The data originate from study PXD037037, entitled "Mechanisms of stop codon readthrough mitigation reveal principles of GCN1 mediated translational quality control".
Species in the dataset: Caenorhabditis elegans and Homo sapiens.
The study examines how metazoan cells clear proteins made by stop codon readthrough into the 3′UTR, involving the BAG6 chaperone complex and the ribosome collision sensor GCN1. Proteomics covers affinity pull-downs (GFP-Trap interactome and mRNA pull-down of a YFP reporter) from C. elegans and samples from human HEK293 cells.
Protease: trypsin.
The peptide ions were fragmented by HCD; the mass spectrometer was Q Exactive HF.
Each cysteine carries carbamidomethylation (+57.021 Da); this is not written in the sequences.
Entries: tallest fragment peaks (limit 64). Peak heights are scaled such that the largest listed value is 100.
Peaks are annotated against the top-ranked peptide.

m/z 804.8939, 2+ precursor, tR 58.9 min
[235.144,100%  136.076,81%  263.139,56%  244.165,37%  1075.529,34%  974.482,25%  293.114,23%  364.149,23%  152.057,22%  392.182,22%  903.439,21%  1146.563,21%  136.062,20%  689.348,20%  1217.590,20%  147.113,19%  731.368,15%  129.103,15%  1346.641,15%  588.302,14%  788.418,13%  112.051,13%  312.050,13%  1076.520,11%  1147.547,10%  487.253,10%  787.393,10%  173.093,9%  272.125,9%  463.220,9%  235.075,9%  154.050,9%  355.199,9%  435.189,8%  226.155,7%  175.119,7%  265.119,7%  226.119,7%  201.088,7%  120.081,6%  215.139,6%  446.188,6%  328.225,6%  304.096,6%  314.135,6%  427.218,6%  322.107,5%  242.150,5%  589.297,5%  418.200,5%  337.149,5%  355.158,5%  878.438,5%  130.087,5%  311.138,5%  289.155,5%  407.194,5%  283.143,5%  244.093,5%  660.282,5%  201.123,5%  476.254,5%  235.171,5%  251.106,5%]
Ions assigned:
y1 +K	147.11
y2 +P	244.17
y4 +NE	487.25
y5 +T	588.30
y6 +T	689.35
y7 +V	788.42
y8 +D	903.44
y9 +A	974.48
y10 +T	1075.53
y11 +A	1146.56
y13 +EA	1346.64
b2 +VY	263.14
b3 +E	392.18
b4 +A	463.22
y1-H2O	129.10
y1-NH3	130.09
y2-H2O	226.16
y3-H2O	355.20
a2	235.14
internal AT	173.09
internal EA	201.09
internal VT	201.12
internal NE	244.09
internal YE-CO	265.12
internal EAA	272.13
internal YE	293.11
internal YEA	364.15
internal YEAA	435.19
internal TTNE	446.19
imm(Y)	136.08
Suggested sequence: VYEAATADVTTNEPK (99%)
Error: +3.3 ppm
Intensity explained: 69%
Bond coverage: 12 of 14
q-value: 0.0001
Protein match: DUF148 domain-containing protein (CELE_K02B7.3, O45637)
Location: 95-109